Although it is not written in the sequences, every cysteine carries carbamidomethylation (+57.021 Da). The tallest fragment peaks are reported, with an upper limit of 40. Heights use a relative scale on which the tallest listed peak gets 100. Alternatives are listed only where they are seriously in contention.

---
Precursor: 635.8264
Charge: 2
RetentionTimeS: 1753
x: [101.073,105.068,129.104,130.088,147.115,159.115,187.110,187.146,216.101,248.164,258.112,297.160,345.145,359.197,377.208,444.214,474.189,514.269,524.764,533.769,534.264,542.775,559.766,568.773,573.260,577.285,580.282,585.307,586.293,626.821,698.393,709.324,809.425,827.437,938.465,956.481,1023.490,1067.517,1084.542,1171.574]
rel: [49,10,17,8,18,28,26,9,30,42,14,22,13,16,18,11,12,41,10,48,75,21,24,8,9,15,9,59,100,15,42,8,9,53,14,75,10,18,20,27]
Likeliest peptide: VSQEEIAHETK
Assignment confidence: almost certain
Alternatives: nothing close
Modified residues: none; Elemental formula: C53H87N15O21; Monoisotopic mass: 1269.6201 Da; Precursor error: +14.3 ppm; Cleavages seen: 10 of 10; Protein match: Elongation factor Ts (tsf, A0AAW8RBL8); Position in protein: 197-207; Organism: Carnobacterium divergens; Neutral mass: 1269.638 Da; Specificity: one end was not made by the enzyme
Explained peaks:
mz,ion
147.115,y1
248.164,y2
377.208,y3
514.269,y4
585.307,y5
698.393,y6
827.437,y7
956.481,y8
1084.542,y9
542.775,y9^2+
1171.574,y10
586.293,y10^2+
187.110,b2
444.214,b4
573.260,b5
1023.490,b9
129.104,y1-H2O
130.088,y1-NH3
359.197,y3-H2O
809.425,y7-H2O
938.465,y8-H2O
1067.517,y9-NH3
533.769,y9-H2O^2+
534.264,y9-NH3^2+
577.285,y10-H2O^2+
297.160,b3-H2O
159.115,a2
626.821,precursor-H2O^2+
216.101,int. SQ
258.112,int. QE
345.145,int. SQE
474.189,int. SQEE
101.073,immonium Q

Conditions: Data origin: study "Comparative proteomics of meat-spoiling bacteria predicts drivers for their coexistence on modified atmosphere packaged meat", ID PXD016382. The sample: material: bacterial cells; medium: meat simulation medium; time: exponential growth phase. The sample was digested using trypsin. Spectra from Q Exactive HF-X, fragmentation method HCD.